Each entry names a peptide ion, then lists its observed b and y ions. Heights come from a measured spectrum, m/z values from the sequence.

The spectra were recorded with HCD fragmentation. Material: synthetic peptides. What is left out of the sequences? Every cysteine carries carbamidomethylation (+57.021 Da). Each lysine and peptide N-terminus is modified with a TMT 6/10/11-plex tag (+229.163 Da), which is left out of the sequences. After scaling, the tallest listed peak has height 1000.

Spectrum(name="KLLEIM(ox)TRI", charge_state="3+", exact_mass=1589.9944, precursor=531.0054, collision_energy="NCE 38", peaks=[
    (132.102, 50, "y1"),
    (288.203, 160, "y2"),
    (294.218, 360, "b1^2"),
    (350.760, 350, "b2^2"),
    (389.251, 80, "y3"),
    (407.302, 420, "b3^2"),
    (471.823, 1000, "b4^2"),
    (528.365, 530, "b5^2"),
    (536.286, 20, "y4"),
    (587.428, 30, "b1"),
    (601.883, 180, "b6^2"),
    (652.407, 70, "b7^2"),
    (778.413, 70, "y6"),
    (891.497, 30, "y7"),
    (942.639, 30, "b4"),
    (1004.581, 30, "y8")
])

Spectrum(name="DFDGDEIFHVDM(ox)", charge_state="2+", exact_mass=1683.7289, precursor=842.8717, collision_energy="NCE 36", peaks=[
    (166.053, 120, "y1"),
    (281.080, 80, "y2"),
    (345.197, 230, "b1"),
    (380.149, 50, "y3"),
    (492.266, 80, "b2"),
    (517.208, 160, "y4"),
    (607.292, 370, "b3"),
    (653.301, 290, "b9^2"),
    (664.314, 80, "b4"),
    (702.835, 60, "b10^2"),
    (760.349, 110, "b11^2"),
    (779.341, 480, "b5"),
    (908.383, 1000, "b6"),
    (1021.468, 700, "b7"),
    (1168.536, 580, "b8")
])

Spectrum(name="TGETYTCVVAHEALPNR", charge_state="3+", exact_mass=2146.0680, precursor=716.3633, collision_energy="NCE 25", peaks=[
    (175.119, 190, "y1"),
    (289.162, 40, "y2"),
    (331.218, 50, "b1"),
    (386.215, 870, "y3"),
    (418.722, 1000, "y7^2"),
    (454.241, 550, "y8^2"),
    (499.299, 280, "y4"),
    (503.775, 330, "y9^2"),
    (517.282, 120, "b3"),
    (553.309, 140, "y10^2"),
    (570.336, 820, "y5"),
    (618.330, 230, "b4"),
    (633.325, 100, "y11^2"),
    (683.848, 100, "y12^2"),
    (699.378, 910, "y6"),
    (724.856, 480, "b11^2"),
    (781.393, 270, "b5"),
    (789.377, 640, "b12^2"),
    (815.904, 40, "y14^2"),
    (824.896, 420, "b13^2"),
    (836.437, 860, "y7"),
    (881.438, 380, "b14^2"),
    (882.441, 310, "b6"),
    (907.474, 660, "y8"),
    (908.936, 30, "y16^2"),
    (1006.543, 380, "y9"),
    (1042.471, 300, "b7"),
    (1105.611, 60, "y10"),
    (1141.540, 250, "b8"),
    (1240.608, 120, "b9"),
    (1265.642, 40, "y11"),
    (1311.645, 170, "b10")
])

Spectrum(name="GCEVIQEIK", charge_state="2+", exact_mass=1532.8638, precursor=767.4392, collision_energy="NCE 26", peaks=[
    (287.192, 120, "b1"),
    (376.276, 1000, "y1"),
    (447.222, 140, "b2"),
    (489.360, 720, "y2"),
    (576.265, 530, "b3"),
    (618.402, 370, "y3"),
    (624.347, 30, "y8^2"),
    (675.333, 700, "b4"),
    (746.461, 600, "y4"),
    (788.417, 630, "b5"),
    (859.545, 540, "y5"),
    (916.476, 390, "b6"),
    (958.613, 350, "y6"),
    (1045.519, 860, "b7"),
    (1087.656, 140, "y7"),
    (1158.603, 610, "b8"),
    (1247.687, 80, "y8")
])

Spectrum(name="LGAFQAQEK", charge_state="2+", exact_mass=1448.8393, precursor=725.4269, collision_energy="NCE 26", peaks=[
    (343.254, 840, "b1"),
    (376.276, 1000, "y1"),
    (400.276, 260, "b2"),
    (471.313, 600, "b3"),
    (505.318, 430, "y2"),
    (618.381, 560, "b4"),
    (633.377, 380, "y3"),
    (704.414, 710, "y4"),
    (746.440, 380, "b5"),
    (817.477, 320, "b6"),
    (832.473, 510, "y5"),
    (945.536, 300, "b7"),
    (979.541, 480, "y6"),
    (1050.578, 180, "y7"),
    (1074.578, 630, "b8"),
    (1107.600, 960, "y8")
])

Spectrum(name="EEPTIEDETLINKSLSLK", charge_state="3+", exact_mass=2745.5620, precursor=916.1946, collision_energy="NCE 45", peaks=[
    (359.213, 960, "b1"),
    (376.276, 1000, "y1"),
    (488.255, 830, "b2"),
    (489.360, 270, "y2"),
    (576.392, 290, "y3"),
    (585.308, 120, "b3"),
    (624.408, 60, "y7^2"),
    (686.356, 450, "b4"),
    (689.476, 110, "y4"),
    (776.508, 210, "y5"),
    (799.440, 250, "b5"),
    (928.482, 160, "b6"),
    (1043.509, 360, "b7"),
    (1172.552, 150, "b8"),
    (1247.809, 70, "y7"),
    (1273.600, 100, "b9"),
    (1360.893, 50, "y8"),
    (1386.684, 50, "b10")
])

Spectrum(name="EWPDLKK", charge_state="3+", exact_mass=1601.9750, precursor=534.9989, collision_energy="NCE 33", peaks=[
    (359.213, 190, "b1"),
    (367.270, 20, "y2^2"),
    (376.276, 60, "y1"),
    (423.812, 1000, "y3^2"),
    (481.326, 20, "y4^2"),
    (529.852, 310, "y5^2"),
    (545.292, 120, "b2"),
    (614.361, 40, "b6^2"),
    (622.892, 180, "y6^2"),
    (757.372, 220, "b4")
])

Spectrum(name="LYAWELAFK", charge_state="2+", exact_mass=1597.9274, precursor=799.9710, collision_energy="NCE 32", peaks=[
    (343.254, 1000, "b1"),
    (376.276, 590, "y1"),
    (506.318, 720, "b2"),
    (523.344, 620, "y2"),
    (577.355, 800, "b3"),
    (594.381, 660, "y3"),
    (707.465, 620, "y4"),
    (763.434, 400, "b4"),
    (836.508, 530, "y5"),
    (892.477, 670, "b5"),
    (1005.561, 430, "b6"),
    (1022.587, 550, "y6"),
    (1076.598, 430, "b7"),
    (1093.624, 460, "y7"),
    (1223.666, 180, "b8"),
    (1256.688, 590, "y8")
])

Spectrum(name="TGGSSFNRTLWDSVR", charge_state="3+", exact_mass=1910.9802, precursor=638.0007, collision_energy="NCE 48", peaks=[
    (175.119, 1000, "y1"),
    (274.187, 70, "y2"),
    (331.218, 170, "b1"),
    (361.219, 640, "y3"),
    (388.239, 130, "b2"),
    (445.261, 240, "b3"),
    (476.246, 120, "y4"),
    (518.772, 50, "b8^2"),
    (532.293, 300, "b4"),
    (569.296, 30, "b9^2"),
    (619.325, 260, "b5"),
    (662.326, 110, "y5"),
    (766.393, 50, "b6"),
    (775.410, 60, "y6"),
    (776.391, 40, "b12^2"),
    (876.457, 60, "y7"),
    (880.436, 70, "b7")
])